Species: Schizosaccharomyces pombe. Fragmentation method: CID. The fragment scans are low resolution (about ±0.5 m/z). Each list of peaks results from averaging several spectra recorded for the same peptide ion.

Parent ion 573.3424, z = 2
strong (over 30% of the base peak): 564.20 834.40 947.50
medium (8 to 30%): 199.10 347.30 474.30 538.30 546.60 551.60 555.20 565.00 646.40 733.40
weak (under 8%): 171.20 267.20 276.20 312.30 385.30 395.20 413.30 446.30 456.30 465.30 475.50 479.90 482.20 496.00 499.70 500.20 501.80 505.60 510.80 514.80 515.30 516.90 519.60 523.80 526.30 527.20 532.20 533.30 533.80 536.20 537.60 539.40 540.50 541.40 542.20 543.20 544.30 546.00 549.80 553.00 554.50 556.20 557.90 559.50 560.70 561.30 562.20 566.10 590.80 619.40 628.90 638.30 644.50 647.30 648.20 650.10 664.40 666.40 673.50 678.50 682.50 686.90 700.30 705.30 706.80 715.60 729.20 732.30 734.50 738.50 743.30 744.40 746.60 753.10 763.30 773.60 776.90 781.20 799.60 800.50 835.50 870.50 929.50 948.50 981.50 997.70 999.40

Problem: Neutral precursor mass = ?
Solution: 1144.670 Da, obtained as 2 × (m/z − 1.00728).

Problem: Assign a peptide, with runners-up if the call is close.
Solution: VVLTSSLVAEK (0.99)

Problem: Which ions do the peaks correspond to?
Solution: 171.20: a(2), 199.10: b(2), 276.20: y(2), 312.30: b(3), 347.30: y(3), 385.30: a(4), 395.20: b(4)-H2O, 413.30: b(4), 446.30: y(4), 474.30: y(9)^2, 541.40: y(5)-H2O, 564.20: parent-H2O^2, 646.40: y(6), 647.30: y(6) M+1, 682.50: b(7)-H2O, 700.30: b(7), 733.40: y(7), 734.50: y(7) M+1, 799.60: b(8), 800.50: b(8) M+1, 834.40: y(8), 835.50: y(8) M+1, 870.50: b(9), 947.50: y(9), 948.50: y(9) M+1

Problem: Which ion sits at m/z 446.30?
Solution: The peak at m/z 446.30 is assigned to y(4), which represents the last 4 residues (VAEK), charge 1+.